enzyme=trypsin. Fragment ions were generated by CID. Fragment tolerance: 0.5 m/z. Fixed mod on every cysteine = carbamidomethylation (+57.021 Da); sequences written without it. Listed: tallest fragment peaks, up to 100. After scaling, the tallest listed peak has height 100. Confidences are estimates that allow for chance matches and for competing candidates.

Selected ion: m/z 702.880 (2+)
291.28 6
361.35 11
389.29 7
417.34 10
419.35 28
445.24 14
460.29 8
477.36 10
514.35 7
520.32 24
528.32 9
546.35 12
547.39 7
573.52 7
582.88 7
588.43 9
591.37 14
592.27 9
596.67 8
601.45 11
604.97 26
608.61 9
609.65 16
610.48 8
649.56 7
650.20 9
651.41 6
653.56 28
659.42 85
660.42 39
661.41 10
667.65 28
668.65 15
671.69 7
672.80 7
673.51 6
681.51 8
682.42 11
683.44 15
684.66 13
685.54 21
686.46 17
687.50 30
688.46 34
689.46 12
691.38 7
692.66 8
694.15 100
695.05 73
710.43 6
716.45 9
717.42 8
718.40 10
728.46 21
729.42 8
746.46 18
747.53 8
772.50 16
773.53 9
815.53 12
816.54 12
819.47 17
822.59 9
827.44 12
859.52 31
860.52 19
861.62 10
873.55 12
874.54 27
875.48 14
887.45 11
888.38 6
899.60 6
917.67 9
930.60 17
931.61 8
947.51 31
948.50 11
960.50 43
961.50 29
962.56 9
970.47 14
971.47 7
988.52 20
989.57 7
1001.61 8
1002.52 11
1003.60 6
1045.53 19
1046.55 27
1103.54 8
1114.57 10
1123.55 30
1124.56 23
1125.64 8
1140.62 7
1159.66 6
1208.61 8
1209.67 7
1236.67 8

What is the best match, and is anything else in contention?
APIYTSIPAWTGK
Match probability: 99%

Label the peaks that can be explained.
417.34: a4, 445.24: b4, 528.32: b5-H2O, 546.35: b5, 659.42: y6, 660.42: y6 isotope, 694.15: parent-H2O++, 728.46: b7-H2O, 729.42: b7-H2O isotope, 746.46: b7, 747.53: b7 isotope, 772.50: y7, 773.53: y7 isotope, 815.53: a8, 859.52: y8, 860.52: y8 isotope, 960.50: y9, 961.50: y9 isotope, 1123.55: y10, 1124.56: y10 isotope, 1236.67: y11